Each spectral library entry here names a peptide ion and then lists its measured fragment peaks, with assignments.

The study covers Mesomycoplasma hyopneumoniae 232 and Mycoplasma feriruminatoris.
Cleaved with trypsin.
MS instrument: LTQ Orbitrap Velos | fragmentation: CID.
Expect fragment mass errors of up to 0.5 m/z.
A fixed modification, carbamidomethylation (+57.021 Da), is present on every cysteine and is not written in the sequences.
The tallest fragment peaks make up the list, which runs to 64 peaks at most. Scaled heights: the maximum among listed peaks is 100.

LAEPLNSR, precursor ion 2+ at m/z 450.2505
pic 157.1 intensité 10 a2 or y1-H2O
pic 185.1 intensité 20 b2
pic 186.1 intensité 2
pic 209.1 intensité 1
pic 228.2 intensité 2
pic 245.3 intensité 2
pic 262.1 intensité 8 y2
pic 286.2 intensité 2 a3
pic 293.8 intensité 9 y5(2+)
pic 314.2 intensité 21 b3
pic 315.2 intensité 1
pic 336.4 intensité 1
pic 340.5 intensité 14
pic 341.1 intensité 2
pic 349.3 intensité 14 y6-H2O(2+)
pic 358.2 intensité 11 y6(2+) or y3-H2O
pic 359.2 intensité 1
pic 376.2 intensité 7 y3
pic 377.2 intensité 1 y3 isotope
pic 393.7 intensité 2
pic 399.0 intensité 1
pic 407.1 intensité 13
pic 408.1 intensité 2
pic 423.4 intensité 1
pic 472.3 intensité 1
pic 489.1 intensité 8
pic 524.4 intensité 1
pic 544.6 intensité 1
pic 553.5 intensité 7
pic 586.4 intensité 100 y5
pic 587.3 intensité 22 y5 isotope
pic 588.1 intensité 1
pic 610.0 intensité 8
pic 610.9 intensité 2
pic 697.5 intensité 2
pic 698.5 intensité 1
pic 715.4 intensité 31 y6
pic 716.4 intensité 9 y6 isotope
pic 786.5 intensité 5 y7
pic 787.4 intensité 1 y7 isotope
Confidence: near certain

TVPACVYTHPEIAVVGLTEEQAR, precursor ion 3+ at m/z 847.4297
pic 502.0 intensité 5 y9(2+)
pic 503.3 intensité 12 y4
pic 585.0 intensité 9
pic 588.5 intensité 5
pic 620.6 intensité 24
pic 632.4 intensité 23 y5
pic 633.3 intensité 7 y5 isotope
pic 670.0 intensité 31
pic 690.2 intensité 5
pic 698.5 intensité 5
pic 711.5 intensité 12 b13-H2O(2+)
pic 715.5 intensité 5 y6-H2O
pic 719.6 intensité 30
pic 720.4 intensité 6
pic 721.0 intensité 6
pic 733.4 intensité 30 y6
pic 734.4 intensité 5 y6 isotope
pic 748.0 intensité 22
pic 756.2 intensité 7
pic 760.8 intensité 17
pic 761.6 intensité 8
pic 769.7 intensité 17
pic 770.5 intensité 8
pic 775.0 intensité 66
pic 781.0 intensité 100 y21(3+)
pic 789.6 intensité 8
pic 804.7 intensité 12
pic 810.8 intensité 20
pic 811.5 intensité 7
pic 854.9 intensité 5
pic 874.4 intensité 7 b8-H2O
pic 875.3 intensité 6
pic 885.6 intensité 8 y8-H2O
pic 887.5 intensité 5
pic 895.8 intensité 17
pic 903.5 intensité 50 y8
pic 904.6 intensité 29
pic 905.5 intensité 5
pic 946.0 intensité 8 b18-H2O(2+)
pic 946.7 intensité 11
pic 955.3 intensité 17 b18(2+)
pic 957.6 intensité 5
pic 967.5 intensité 6
pic 984.5 intensité 5 y9-H2O
pic 1002.5 intensité 20 y9
pic 1003.5 intensité 7 y9 isotope
pic 1006.8 intensité 7 y18(2+)
pic 1010.8 intensité 16 b19-H2O(2+)
pic 1020.1 intensité 11
pic 1026.2 intensité 11
pic 1083.9 intensité 13
pic 1084.9 intensité 11
pic 1090.0 intensité 7
pic 1105.8 intensité 9
pic 1148.4 intensité 22 b21(2+)
pic 1162.0 intensité 8
pic 1162.7 intensité 9
pic 1168.7 intensité 5
pic 1170.9 intensité 55 y21(2+)
pic 1171.7 intensité 11
pic 1175.0 intensité 5
pic 1183.8 intensité 24 b22(2+)
pic 1184.7 intensité 14
pic 1338.8 intensité 5
Confidence: near certain

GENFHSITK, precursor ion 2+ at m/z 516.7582
pic 159.1 intensité 5 a2
pic 187.1 intensité 10 b2
pic 230.2 intensité 7 y2-H2O
pic 234.1 intensité 7
pic 248.2 intensité 18 y2
pic 284.2 intensité 4
pic 293.2 intensité 4
pic 301.1 intensité 12 b3
pic 361.3 intensité 9 y3
pic 366.9 intensité 8 y6(2+)
pic 371.9 intensité 12
pic 398.0 intensité 5
pic 399.2 intensité 5
pic 403.2 intensité 7
pic 406.5 intensité 12
pic 415.1 intensité 26
pic 415.9 intensité 6
pic 420.2 intensité 13 a4
pic 421.3 intensité 6
pic 423.9 intensité 99 y7(2+)
pic 430.3 intensité 6
pic 439.0 intensité 13
pic 448.3 intensité 78 y4
pic 449.3 intensité 13 y4 isotope
pic 462.1 intensité 4
pic 468.5 intensité 8
pic 470.6 intensité 7
pic 471.6 intensité 6
pic 477.5 intensité 22
pic 479.5 intensité 22
pic 480.5 intensité 6
pic 481.3 intensité 6
pic 484.9 intensité 16
pic 486.2 intensité 7
pic 488.4 intensité 12 y8(2+)
pic 489.6 intensité 7
pic 490.4 intensité 14
pic 540.3 intensité 5
pic 549.3 intensité 6
pic 557.3 intensité 15 a5
pic 567.4 intensité 16 y5-H2O or b5-H2O
pic 568.3 intensité 11
pic 585.4 intensité 100 y5
pic 586.4 intensité 31 y5 isotope
pic 658.1 intensité 5
pic 672.3 intensité 8 b6
pic 673.4 intensité 5
pic 700.4 intensité 5
pic 714.5 intensité 5 y6-H2O
pic 732.5 intensité 39 y6
pic 733.5 intensité 14 y6 isotope
pic 767.4 intensité 15 b7-H2O
pic 768.5 intensité 9 b7-H2O isotope
pic 785.4 intensité 13 b7
pic 786.4 intensité 4 b7 isotope
pic 829.5 intensité 5 y7-NH3
pic 846.5 intensité 36 y7
pic 847.5 intensité 16 y7 isotope
pic 850.4 intensité 4
pic 868.5 intensité 13
pic 869.5 intensité 11
pic 886.4 intensité 24 b8
pic 887.5 intensité 11 b8 isotope
pic 904.6 intensité 6
Confidence: near certain

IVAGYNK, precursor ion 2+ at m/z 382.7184
pic 116.1 intensité 2
pic 170.0 intensité 2
pic 171.1 intensité 4
pic 173.1 intensité 4
pic 185.1 intensité 25 a2
pic 187.0 intensité 5
pic 211.2 intensité 1
pic 213.1 intensité 22 b2
pic 268.1 intensité 2
pic 280.2 intensité 2
pic 284.2 intensité 3 b3
pic 286.1 intensité 33
pic 289.2 intensité 57
pic 290.0 intensité 2
pic 296.1 intensité 2
pic 300.6 intensité 2
pic 332.8 intensité 25
pic 333.7 intensité 2
pic 350.3 intensité 4
pic 481.2 intensité 6 y4
pic 552.3 intensité 100 y5
pic 553.3 intensité 8 y5 isotope
pic 554.2 intensité 1
pic 567.2 intensité 2
pic 576.3 intensité 3
pic 577.2 intensité 14
pic 578.2 intensité 3
pic 651.3 intensité 5 y6
pic 664.3 intensité 2
Confidence: very likely

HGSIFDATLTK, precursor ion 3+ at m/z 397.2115
pic 120.0 intensité 49 imm F
pic 147.0 intensité 6 y1
pic 184.2 intensité 5
pic 187.1 intensité 4
pic 195.1 intensité 28 b2
pic 217.1 intensité 3
pic 231.7 intensité 6 y4(2+)
pic 242.1 intensité 4
pic 245.9 intensité 14
pic 248.1 intensité 9 y2
pic 258.2 intensité 5
pic 263.1 intensité 36
pic 264.1 intensité 33
pic 267.3 intensité 10 y5(2+)
pic 271.7 intensité 53 b5(2+)
pic 282.1 intensité 26 b3
pic 283.2 intensité 5
pic 315.1 intensité 4
pic 315.8 intensité 29 y6-H2O(2+)
pic 324.7 intensité 34 y6(2+)
pic 326.0 intensité 11
pic 329.1 intensité 23 b6(2+)
pic 334.4 intensité 5
pic 340.3 intensité 5
pic 347.2 intensité 8
pic 349.2 intensité 24
pic 350.4 intensité 5
pic 352.2 intensité 6
pic 355.8 intensité 4
pic 359.2 intensité 13
pic 360.3 intensité 6
pic 361.3 intensité 46 y3
pic 362.2 intensité 4 y3 isotope
pic 364.7 intensité 44 b7(2+)
pic 365.9 intensité 4
pic 367.1 intensité 28
pic 368.4 intensité 8
pic 369.3 intensité 14
pic 371.1 intensité 4
pic 395.2 intensité 31 b4
pic 406.1 intensité 12
pic 415.2 intensité 20 b8(2+)
pic 462.4 intensité 76 y4
pic 463.4 intensité 10 y4 isotope
pic 472.0 intensité 5 b9(2+)
pic 490.4 intensité 4
pic 513.2 intensité 6
pic 515.3 intensité 27 y5-H2O
pic 522.2 intensité 14 b10(2+)
pic 533.3 intensité 62 y5
pic 534.4 intensité 4 y5 isotope
pic 542.3 intensité 48 b5
pic 543.3 intensité 7 b5 isotope
pic 565.3 intensité 9
pic 566.4 intensité 7
pic 612.4 intensité 8
pic 613.3 intensité 4
pic 630.4 intensité 90
pic 631.4 intensité 16
pic 648.4 intensité 100 y6
pic 649.4 intensité 12 y6 isotope
pic 657.4 intensité 38 b6
pic 658.4 intensité 6 b6 isotope
pic 728.4 intensité 11 b7
Confidence: near certain